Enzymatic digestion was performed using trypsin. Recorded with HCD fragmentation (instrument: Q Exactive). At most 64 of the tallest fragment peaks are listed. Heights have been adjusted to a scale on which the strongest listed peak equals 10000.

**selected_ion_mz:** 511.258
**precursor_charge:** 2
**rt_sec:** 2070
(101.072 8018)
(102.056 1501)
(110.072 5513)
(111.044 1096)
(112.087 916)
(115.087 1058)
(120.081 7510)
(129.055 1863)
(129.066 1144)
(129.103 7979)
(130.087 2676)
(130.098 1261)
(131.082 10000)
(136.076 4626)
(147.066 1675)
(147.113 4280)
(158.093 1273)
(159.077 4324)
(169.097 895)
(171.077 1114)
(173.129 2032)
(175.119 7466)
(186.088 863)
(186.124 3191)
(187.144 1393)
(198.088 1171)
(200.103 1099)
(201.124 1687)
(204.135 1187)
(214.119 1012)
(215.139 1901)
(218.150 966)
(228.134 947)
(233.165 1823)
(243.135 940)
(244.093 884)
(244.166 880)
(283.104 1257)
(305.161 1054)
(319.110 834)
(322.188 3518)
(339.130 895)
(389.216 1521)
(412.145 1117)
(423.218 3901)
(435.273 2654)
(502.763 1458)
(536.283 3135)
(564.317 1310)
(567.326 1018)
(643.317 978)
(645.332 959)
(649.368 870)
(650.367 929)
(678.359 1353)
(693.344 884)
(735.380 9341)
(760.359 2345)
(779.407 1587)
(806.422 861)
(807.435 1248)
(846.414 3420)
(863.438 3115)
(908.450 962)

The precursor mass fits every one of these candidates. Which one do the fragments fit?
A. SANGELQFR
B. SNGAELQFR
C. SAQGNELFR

Select C (SAQGNELFR). Looking at matched b and y ions, we get 4 for A, 2 for B and 8 for C.

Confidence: confident
Matched peaks: y1 175.119; y2 322.188; y3 435.273; y4 564.317; y5 678.359; y6 735.380; y7 863.438; b2 159.077; y1-NH3 158.093; y2-NH3 305.161; y7-NH3 846.414; y7-H2O^2+ 423.218; a2 131.082; immonium Q 101.072; immonium E 102.056; immonium R-NH3 112.087; immonium F 120.081